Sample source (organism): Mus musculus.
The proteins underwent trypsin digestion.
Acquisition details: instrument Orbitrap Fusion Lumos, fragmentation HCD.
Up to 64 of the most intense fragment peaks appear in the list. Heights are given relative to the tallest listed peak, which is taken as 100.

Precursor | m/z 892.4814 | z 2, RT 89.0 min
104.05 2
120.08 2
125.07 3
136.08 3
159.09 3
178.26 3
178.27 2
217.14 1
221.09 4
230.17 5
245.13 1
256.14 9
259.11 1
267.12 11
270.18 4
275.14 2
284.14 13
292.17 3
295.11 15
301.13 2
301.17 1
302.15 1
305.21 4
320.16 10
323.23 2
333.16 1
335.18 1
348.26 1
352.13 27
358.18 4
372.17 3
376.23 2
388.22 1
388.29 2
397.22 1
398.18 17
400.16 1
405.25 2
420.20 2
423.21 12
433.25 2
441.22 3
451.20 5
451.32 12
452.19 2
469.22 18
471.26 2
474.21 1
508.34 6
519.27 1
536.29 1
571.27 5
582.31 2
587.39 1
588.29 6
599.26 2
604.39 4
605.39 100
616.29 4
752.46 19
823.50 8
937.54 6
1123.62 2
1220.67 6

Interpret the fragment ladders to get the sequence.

A neutral mass of 1782.948 Da follows from the precursor at m/z 892.4814 with charge 2+.

y ions, from the C-terminus, starting at water plus a proton (19.018):
y1 451.32: +432.30 = K(+304.21)
y2 508.34: +57.02 = G
y3 605.39: +97.05 = P
y4 752.46: +147.07 = F
y5 823.50: +71.04 = A
y6 937.54: +114.04 = N
y7 1123.62: +186.08 = W
y8 1220.67: +97.05 = P
MH+ - last y ion: 563.29 = unidentified residues

In the b series, reading runs from the N-terminus and begins at a proton (1.007):
b2 295.11: +294.10 = a mass that would fit F + M(+15.99), or M + Y
b3 352.13: +57.02 = G
b4 451.20: +99.07 = V

From b 451.20, y 1220.67 and the neutral mass: 113.09 = L/I

The steps fix (294.10 Da)GVLPWNAFPGK[TMTpro], where a mass stands for residues that they leave open. L stands for leucine or isoleucine, which have the same mass.

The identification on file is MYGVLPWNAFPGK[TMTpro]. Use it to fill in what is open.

294.10 Da is MY, whose residues add up to 294.104.
The whole peptide comes to 1782.945 Da, against 1782.948 measured.

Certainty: confident
Annotated peaks: y3 605.39 | b3 352.13 | y4 752.46 | int(PWNA) 469.22 | int(PWN) 398.18 | b2 295.11 | int(PW) 284.14 | a4 423.21 | y1 451.32 | a2 267.12 | int(YGV) 320.16 | int(PW-CO) 256.14 | y5 823.50 | y8 1220.67 | y2 508.34 | y6 937.54 | b4 451.20 | int(GVL) 270.18 | tag ion 305.21 | int(YG) 221.09 | int(PWNAF) 616.29 | immonium W 159.09 | int(WNA) 372.17 | immonium Y 136.08 | immonium F 120.08 | int(YGVL) 433.25 | y7 1123.62 | int(WN) 301.13 | immonium M 104.05 | y3-H2O 587.39 | int(NAF) 333.16 | int(LPW) 397.22 | int(FPG) 302.15